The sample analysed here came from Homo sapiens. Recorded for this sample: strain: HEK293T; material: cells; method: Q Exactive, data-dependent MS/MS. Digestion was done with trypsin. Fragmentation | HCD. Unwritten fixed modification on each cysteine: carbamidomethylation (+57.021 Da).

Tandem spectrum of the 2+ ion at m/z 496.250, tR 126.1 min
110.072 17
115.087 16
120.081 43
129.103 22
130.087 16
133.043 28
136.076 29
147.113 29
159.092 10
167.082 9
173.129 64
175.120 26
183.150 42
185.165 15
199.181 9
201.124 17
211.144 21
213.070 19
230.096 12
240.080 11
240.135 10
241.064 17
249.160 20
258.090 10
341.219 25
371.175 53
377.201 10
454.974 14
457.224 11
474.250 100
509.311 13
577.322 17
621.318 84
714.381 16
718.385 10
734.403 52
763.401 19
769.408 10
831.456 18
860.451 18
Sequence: CPIFPMAR (confidence 0.90)
Mods: only the fixed ones
Molecular formula: C44H70N12O10S2
Theoretical neutral mass: 990.4779 Da
Intensity explained: 53%
Bond coverage: 6 of 7
Source protein: C-myc promoter-binding protein (DENND4A, Q7Z401)
Protein's organism: Homo sapiens
Precursor neutral mass: 990.485 Da
Residues the ladder does not order: M6-A7
Assignments:
  175.120 y1
  377.201 y3
  474.250 y4
  621.318 y5
  734.403 y6
  831.456 y7
  258.090 b2
  371.175 b3
  457.224 y4-NH3
  240.080 b2-H2O
  133.043 a1
  230.096 a2
  183.150 internal PI-CO
  211.144 internal PI
  120.081 Imm-F